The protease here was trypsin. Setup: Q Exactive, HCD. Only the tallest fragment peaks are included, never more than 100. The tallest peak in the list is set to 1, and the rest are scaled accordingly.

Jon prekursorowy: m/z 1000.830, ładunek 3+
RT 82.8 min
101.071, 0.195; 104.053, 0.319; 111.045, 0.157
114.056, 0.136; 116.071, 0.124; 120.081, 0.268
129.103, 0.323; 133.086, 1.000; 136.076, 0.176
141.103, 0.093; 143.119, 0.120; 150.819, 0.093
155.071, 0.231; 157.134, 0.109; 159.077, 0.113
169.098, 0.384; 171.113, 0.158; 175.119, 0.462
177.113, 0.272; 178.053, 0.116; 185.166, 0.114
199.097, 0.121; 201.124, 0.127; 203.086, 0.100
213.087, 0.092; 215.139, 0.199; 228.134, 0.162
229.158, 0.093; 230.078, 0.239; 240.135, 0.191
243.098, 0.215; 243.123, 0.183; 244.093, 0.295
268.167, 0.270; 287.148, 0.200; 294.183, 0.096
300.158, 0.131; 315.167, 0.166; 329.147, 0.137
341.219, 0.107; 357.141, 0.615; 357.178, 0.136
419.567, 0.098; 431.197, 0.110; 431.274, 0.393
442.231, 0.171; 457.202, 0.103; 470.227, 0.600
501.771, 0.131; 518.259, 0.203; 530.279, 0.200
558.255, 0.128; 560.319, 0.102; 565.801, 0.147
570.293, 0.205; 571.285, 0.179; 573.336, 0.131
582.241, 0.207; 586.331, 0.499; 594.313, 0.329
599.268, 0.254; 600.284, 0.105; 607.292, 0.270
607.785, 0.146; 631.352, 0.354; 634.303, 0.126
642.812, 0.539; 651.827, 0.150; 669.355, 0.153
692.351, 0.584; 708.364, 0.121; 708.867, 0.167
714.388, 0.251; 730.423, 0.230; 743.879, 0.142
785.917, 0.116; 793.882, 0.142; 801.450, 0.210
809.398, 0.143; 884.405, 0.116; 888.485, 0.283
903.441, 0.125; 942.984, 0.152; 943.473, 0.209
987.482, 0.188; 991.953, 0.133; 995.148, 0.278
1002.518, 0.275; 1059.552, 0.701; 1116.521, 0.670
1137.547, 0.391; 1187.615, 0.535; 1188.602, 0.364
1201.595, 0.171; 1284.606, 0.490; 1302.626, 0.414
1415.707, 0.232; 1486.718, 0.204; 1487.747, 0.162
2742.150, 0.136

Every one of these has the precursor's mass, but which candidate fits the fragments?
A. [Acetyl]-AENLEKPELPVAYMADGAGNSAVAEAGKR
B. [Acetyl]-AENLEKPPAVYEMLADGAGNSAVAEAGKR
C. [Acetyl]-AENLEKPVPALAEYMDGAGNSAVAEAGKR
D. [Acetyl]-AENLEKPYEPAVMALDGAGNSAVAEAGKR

Final answer: D, [Acetyl]-AENLEKPYEPAVMALDGAGNSAVAEAGKR. The number of matched b and y ions is 23 for A, 26 for B, 23 for C and 34 for D.

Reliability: near certain
Peak labels:
y11: 1059.55
b9: 1116.52
b3: 357.14
b4: 470.23
b12 2+: 692.35
b11 2+: 642.81
y13: 1187.62
b11: 1284.61
y1: 175.12
y14: 1302.63
y4: 431.27
y23 2+: 1137.55
internal-PA: 169.10
y6: 631.35
y13 2+: 594.31
immonium M: 104.05
internal-EN: 244.09
y9: 888.49
precursor-NH3 3+: 995.15
y10: 1002.52
b10 2+: 607.29
internal-PAV: 268.17
b5: 599.27
y15: 1415.71
y7: 730.42
b2: 243.10
y8: 801.45
b5-NH3: 582.24
internal-EKPY: 518.26
y11 2+: 530.28
b8: 987.48
immonium Y: 136.08
a4: 442.23
y24 2+: 1201.60
y15 2+ iso1: 708.87
internal-NL: 228.13
internal-AV: 171.11
y20 2+: 942.98
y14 2+: 651.83
y12 2+: 565.80
y17 2+: 809.40
y16 2+: 743.88
a3: 329.15
b1: 114.06
internal-ENL: 357.18
y10 2+: 501.77
internal-PYEPA: 558.26
b11-NH3 2+: 634.30
y15 2+: 708.36
internal-AV-CO: 143.12
internal-SA: 159.08
internal-MALD: 431.20
y5: 560.32
internal-MA: 203.09
internal-PA-CO: 141.10